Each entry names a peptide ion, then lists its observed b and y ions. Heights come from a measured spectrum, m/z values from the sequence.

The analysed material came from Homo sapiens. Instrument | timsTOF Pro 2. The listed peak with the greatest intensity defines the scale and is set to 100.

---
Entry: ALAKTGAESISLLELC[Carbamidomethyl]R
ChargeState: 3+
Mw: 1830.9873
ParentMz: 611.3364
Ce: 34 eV
mass_to_charge: [335.150,384.261,402.226,415.224,448.234,485.308,515.282,577.276,613.367,674.350,690.360,742.409,803.444,829.441,829.445,890.476,942.525,1029.557,1448.741]
intensity: [34,27,100,56,46,54,67,87,12,28,86,65,54,12,27,59,44,27,28]
label: ["y2","b4","y6++","b9++","y3","b5","b11++","y4","b7","y12++","y5","b8","y6","b9","b16++","y7","b10","b11","y13"]

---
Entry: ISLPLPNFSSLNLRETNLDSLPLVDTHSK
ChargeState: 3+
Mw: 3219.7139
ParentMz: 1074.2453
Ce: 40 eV
mass_to_charge: [314.207,411.260,472.251,524.344,587.278,735.440,896.484,969.540,1063.068,1096.600,1170.114,1324.711,1349.196,1405.738,1425.766,1454.264]
intensity: [36,57,75,16,62,62,64,14,30,33,100,33,72,67,32,45]
label: ["b3","b4","y4","b5","y5","b7","y8","b9","b19++","y10","y21++","y12","y24++","y25++","b26++","y26++"]

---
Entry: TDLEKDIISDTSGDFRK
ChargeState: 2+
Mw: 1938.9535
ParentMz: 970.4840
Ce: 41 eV
mass_to_charge: [450.282,459.209,622.331,702.330,810.410,925.437,1012.469,1015.531,1130.558,1238.638,1353.664,1490.686]
intensity: [62,38,15,61,68,32,31,31,100,37,14,15]
label: ["y3","b4","y5","b6","y7","y8","y9","b9","b10","y11","y12","b14"]

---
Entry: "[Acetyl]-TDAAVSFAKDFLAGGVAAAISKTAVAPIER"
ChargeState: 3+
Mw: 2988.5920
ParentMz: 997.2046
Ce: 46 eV
mass_to_charge: [330.130,401.167,500.235,514.298,585.336,654.827,684.404,699.409,747.367,755.441,796.901,856.489,867.938,984.584,1029.073,1071.616,1128.639,1184.700,1408.247,1496.880]
intensity: [31,58,16,58,28,68,31,28,16,32,100,31,57,41,32,30,38,58,14,30]
label: ["b3","b4","b5","y4","y5","b12++","y6","y14++","b15++","y7","b16++","y8","b18++","y9","y21++","y10","y23++","y11","b29++","y15"]

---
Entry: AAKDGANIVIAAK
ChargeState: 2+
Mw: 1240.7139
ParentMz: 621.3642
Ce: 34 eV
mass_to_charge: [289.187,386.203,402.271,501.340,614.424,628.305,728.466,741.389,799.504,840.457,856.525,953.541,971.552,1099.647]
intensity: [85,31,62,38,60,12,48,51,32,28,10,21,100,23]
label: ["y3","b4","y4","y5","y6","b7","y7","b8","y8","b9","y9","b10","y10","y11"]